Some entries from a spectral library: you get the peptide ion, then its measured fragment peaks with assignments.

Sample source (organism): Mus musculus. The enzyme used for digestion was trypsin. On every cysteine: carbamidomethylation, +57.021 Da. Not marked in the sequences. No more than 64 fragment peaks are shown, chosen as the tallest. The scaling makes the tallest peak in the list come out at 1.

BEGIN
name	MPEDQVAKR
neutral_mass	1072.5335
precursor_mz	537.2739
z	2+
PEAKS
	102.055 [0.03] [imm. E]
	104.053 [0.23] [imm. M]
	110.071 [0.05]
	115.087 [0.03]
	116.071 [0.03]
	120.081 [0.04]
	129.102 [0.24]
	130.087 [0.11]
	136.076 [0.04]
	147.113 [0.19]
	170.093 [0.04]
	175.119 [0.26] [y1]
	181.061 [0.04]
	181.097 [0.06]
	199.108 [0.09] [internal-PE-CO]
	201.106 [0.07] [a2]
	226.118 [0.03]
	227.101 [0.10] [internal-PE]
	229.101 [0.03] [b2]
	233.165 [0.08]
	234.168 [0.08]
	240.134 [0.05]
	258.144 [0.12]
	261.160 [0.06]
	262.087 [0.07]
	262.163 [0.09]
	272.171 [0.56]
	276.156 [0.13]
	281.051 [0.03]
	299.063 [0.06]
	300.063 [0.07]
	302.128 [0.04]
	310.176 [0.04]
	342.132 [0.09] [internal-PED]
	358.143 [0.05] [b3]
	358.708 [0.03] [y6++]
	374.253 [0.07] [y3]
	387.202 [0.03]
	390.246 [0.06]
	391.205 [0.04]
	414.218 [0.04] [y7-H2O++]
	416.038 [0.04]
	423.227 [0.04] [y7++]
	436.255 [0.04]
	462.747 [0.03] [y8-H2O++]
	463.241 [0.04] [y8-NH3++]
	470.191 [0.04] [internal-PEDQ]
	471.753 [1.00] [y8++]
	473.175 [0.02] [b4]
	473.252 [0.03]
	473.323 [0.08] [y4]
	513.276 [0.05]
	528.271 [0.08] [p-H2O++]
	593.252 [0.04]
	601.377 [0.19] [y5]
	716.407 [0.25] [y6]
	792.370 [0.03]
	827.442 [0.03] [y7-H2O]
	828.433 [0.03] [y7-NH3]
	845.445 [0.35] [y7]
	856.429 [0.06]
	899.456 [0.03]
	927.458 [0.04]
	942.496 [0.37] [y8]
END
Confidence: 99%

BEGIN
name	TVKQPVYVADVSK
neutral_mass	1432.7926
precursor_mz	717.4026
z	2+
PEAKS
	101.071 [0.06] [imm. Q]
	110.071 [0.03]
	129.066 [0.03]
	129.102 [0.93] [y1-H2O]
	130.086 [0.03] [y1-NH3]
	136.076 [0.04] [imm. Y]
	147.113 [0.07] [y1]
	157.097 [0.03]
	173.128 [0.26] [a2]
	175.119 [0.15]
	195.113 [0.05]
	197.128 [0.03] [internal-PV]
	201.123 [0.11] [b2]
	204.133 [0.03]
	210.025 [0.02]
	212.138 [0.02]
	222.124 [0.09]
	226.117 [0.03] [internal-QP]
	234.145 [0.11] [y2]
	239.150 [0.10]
	240.133 [0.09]
	257.160 [0.11] [internal-KQ]
	286.140 [0.03] [internal-VAD]
	315.164 [0.04]
	329.218 [0.08] [b3]
	333.173 [0.05]
	333.217 [0.07] [y3]
	346.244 [0.05]
	360.192 [0.08] [internal-PVY]
	384.224 [0.06]
	439.264 [0.09] [b4-H2O]
	440.253 [0.05] [b4-NH3]
	448.198 [0.04]
	448.243 [0.03] [y4]
	457.276 [0.38] [b4]
	459.257 [0.04] [internal-PVYV]
	471.222 [0.03]
	484.251 [0.06]
	501.276 [0.16] [y5-H2O]
	519.277 [0.12] [y5]
	530.296 [0.03] [internal-PVYVA]
	544.296 [0.06] [y10-H2O++]
	561.289 [0.05]
	570.291 [0.04]
	599.824 [0.03]
	617.350 [0.10] [y11++]
	618.215 [0.06]
	618.343 [0.08] [y6]
	627.317 [0.02]
	645.324 [0.15] [internal-PVYVAD]
	673.348 [0.03]
	699.376 [0.07]
	700.311 [0.02]
	741.404 [0.03]
	744.392 [0.08]
	781.412 [0.10] [y7]
	831.423 [0.02]
	880.474 [0.04] [y8]
	959.509 [0.02] [y9-H2O]
	977.529 [1.00] [y9]
	1087.579 [0.05] [y10-H2O]
	1088.563 [0.14] [y10-NH3]
	1105.593 [0.10] [y10]
	1233.689 [0.09] [y11]
END
Confidence: 99%

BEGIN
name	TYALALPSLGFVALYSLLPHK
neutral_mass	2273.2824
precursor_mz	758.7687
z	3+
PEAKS
	101.071 [0.07]
	110.072 [0.06] [imm. H]
	120.081 [0.22] [imm. F]
	129.102 [0.07] [y1-H2O]
	131.118 [0.25]
	136.076 [0.19] [imm. Y]
	157.133 [0.10] [internal-AL-CO]
	173.128 [0.06]
	175.119 [0.07]
	185.092 [0.06] [internal-PS]
	185.128 [0.15] [internal-AL]
	185.165 [0.06]
	213.160 [0.08]
	225.123 [0.10]
	235.121 [0.12] [internal-PH]
	237.123 [0.68] [a2]
	242.150 [0.24]
	256.165 [0.21] [internal-ALA]
	265.118 [0.39] [b2]
	280.165 [0.08] [internal-LPS-H2O]
	284.202 [0.06]
	298.176 [0.08] [internal-LPS]
	336.155 [0.36] [b3]
	363.213 [0.06] [y3-H2O]
	381.224 [0.48] [y3]
	383.267 [0.06]
	407.192 [0.05]
	449.235 [0.06] [b4]
	459.268 [0.08]
	464.261 [0.09]
	474.271 [0.08]
	494.308 [0.08] [y4]
	502.264 [0.15] [b5-H2O]
	520.277 [0.08] [b5]
	588.310 [0.08]
	601.335 [0.07] [internal-PSLGFV]
	653.877 [0.26]
	672.372 [0.06]
	694.423 [0.10] [y6]
	701.392 [0.07]
	715.025 [0.11]
	767.394 [0.08]
	821.469 [0.17] [y15++]
	831.426 [0.12]
	831.916 [0.06]
	857.486 [0.13] [y7]
	878.009 [0.05] [y16++]
	886.473 [0.07]
	887.469 [0.10]
	887.968 [0.21]
	952.488 [0.28]
	970.576 [0.10] [y8]
	999.543 [0.06]
	1008.007 [0.11]
	1008.993 [0.06]
	1016.511 [0.13]
	1017.008 [1.00]
	1041.611 [0.23] [y9]
	1072.525 [0.20]
	1081.032 [0.11]
	1140.676 [0.14] [y10]
	1306.740 [0.08]
	1344.760 [0.14] [y12]
	1641.933 [0.08] [y15]
END
Confidence: 99%